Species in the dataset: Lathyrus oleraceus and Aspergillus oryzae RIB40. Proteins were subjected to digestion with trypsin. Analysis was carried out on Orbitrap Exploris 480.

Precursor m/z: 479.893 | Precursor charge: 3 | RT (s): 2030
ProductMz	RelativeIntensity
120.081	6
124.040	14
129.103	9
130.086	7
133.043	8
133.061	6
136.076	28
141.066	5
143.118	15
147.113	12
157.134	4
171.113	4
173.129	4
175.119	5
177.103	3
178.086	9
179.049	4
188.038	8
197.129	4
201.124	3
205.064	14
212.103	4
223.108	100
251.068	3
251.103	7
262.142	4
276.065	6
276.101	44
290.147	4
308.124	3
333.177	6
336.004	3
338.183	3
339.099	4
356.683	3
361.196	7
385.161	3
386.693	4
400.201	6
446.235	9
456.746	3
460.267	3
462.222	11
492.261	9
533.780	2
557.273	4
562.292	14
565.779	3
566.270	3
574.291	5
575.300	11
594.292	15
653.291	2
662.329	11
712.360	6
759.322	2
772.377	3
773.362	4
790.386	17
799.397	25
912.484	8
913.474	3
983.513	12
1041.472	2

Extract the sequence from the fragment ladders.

Neutral precursor mass: 1436.657 Da, from m/z 479.893 at charge 3+.

y ions, from the C-terminus, starting at water plus a proton (19.018):
y1 147.113: +128.095 = K
y2 262.142: +115.029 = D
y3 333.177: +71.035 = A
y4 462.222: +129.045 = E
y5 575.300: +113.078 = L/I
y6 712.360: +137.060 = H
y7 799.397: +87.037 = S
y8 912.484: +113.087 = L/I
y9 983.513: +71.029 = A
Delta mass, final y ion to intact peptide (MH+): 454.15 = a gap of unknown composition

In the b series, reading runs from the N-terminus and begins at a proton (1.007):
b2 251.103: +250.096 = a gap, perhaps S + Y
b3 308.124: +57.021 = G

From b 308.124, y 983.513 and the neutral mass: 147.03 = M(+15.99)

Sequence with mass gaps: [250.096]GM(ox)ALSHLEADK. L is written for L/I.

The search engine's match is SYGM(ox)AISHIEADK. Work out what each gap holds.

250.096 Da is SY, whose residues add up to 250.095.
The whole peptide comes to 1436.661 Da, against 1436.657 measured.

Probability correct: 99%
What each peak is: 223.108: a2; 276.101: internal GM(ox)A; 136.076: immonium Y; 799.397: y7; 594.292: y11++; 562.292: y11-CH4SO++; 205.064: internal GM(ox); 983.513: y9; 147.113: y1; 575.300: y5; 462.222: y4; 492.261: y9++; 129.103: y1-H2O; 912.484: y8; 130.086: y1-NH3; 251.103: b2; 400.201: y7++; 333.177: y3; 712.360: y6; 173.129: internal IS-CO; 557.273: y10-NH3++; 262.142: y2; 456.746: y8++; 338.183: internal ISH; 201.124: internal IS; 356.683: y6++; 308.124: b3; 565.779: y10++; 533.780: y10-CH4SO++